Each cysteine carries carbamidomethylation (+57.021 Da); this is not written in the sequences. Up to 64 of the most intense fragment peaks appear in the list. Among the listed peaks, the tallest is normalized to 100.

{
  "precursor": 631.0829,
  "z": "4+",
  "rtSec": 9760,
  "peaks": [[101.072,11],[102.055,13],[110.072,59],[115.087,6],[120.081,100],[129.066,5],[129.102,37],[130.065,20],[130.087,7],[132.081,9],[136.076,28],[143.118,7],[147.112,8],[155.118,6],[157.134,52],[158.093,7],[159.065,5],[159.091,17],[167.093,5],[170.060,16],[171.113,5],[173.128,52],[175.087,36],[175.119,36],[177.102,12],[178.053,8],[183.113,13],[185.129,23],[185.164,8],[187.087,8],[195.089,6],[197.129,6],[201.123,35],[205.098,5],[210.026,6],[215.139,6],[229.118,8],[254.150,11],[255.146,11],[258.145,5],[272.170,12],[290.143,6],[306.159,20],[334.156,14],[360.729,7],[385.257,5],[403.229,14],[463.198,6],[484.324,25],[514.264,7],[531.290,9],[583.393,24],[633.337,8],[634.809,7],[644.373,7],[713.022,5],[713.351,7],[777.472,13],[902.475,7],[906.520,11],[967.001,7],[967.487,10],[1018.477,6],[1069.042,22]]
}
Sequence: ALSIGFETCRYGFIEGHVVIPR [confident]
Modifications: only the fixed ones
Calculated mass: 2520.2947 Da
Mass error: +3.1 ppm
Measured neutral mass: 2520.302 Da
Marked peaks:
mz,ion
102.055,Imm-E
110.072,Imm-H
120.081,Imm-F
136.076,Imm-Y
143.118,int. IG-28
157.134,a2
158.093,y1-17
167.093,int. GH-28
171.113,int. IG
173.128,int. LS-28
175.119,y1
177.102,int. GF-28
183.113,int. LS-18
185.129,b2
195.089,int. GH
201.123,int. LS
205.098,int. GF
254.150,b3-18
255.146,y2-17
258.145,int. SIG
272.170,y2
360.729,y6^2
385.257,y3
484.324,y4
583.393,y5
713.022,b19^3
713.351,b19^3 iso1
777.472,y7
902.475,y15^2
906.520,y8
967.001,y16^2
1069.042,b19^2

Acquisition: Material from Homo sapiens was analysed. Sample conditions: material: peripheral blood mononuclear cells; treatment: inflammatory stimulation plus dexamethasone; extract: cytoplasmic proteins. The enzyme used for digestion was trypsin. The technique used to fragment the peptides was HCD.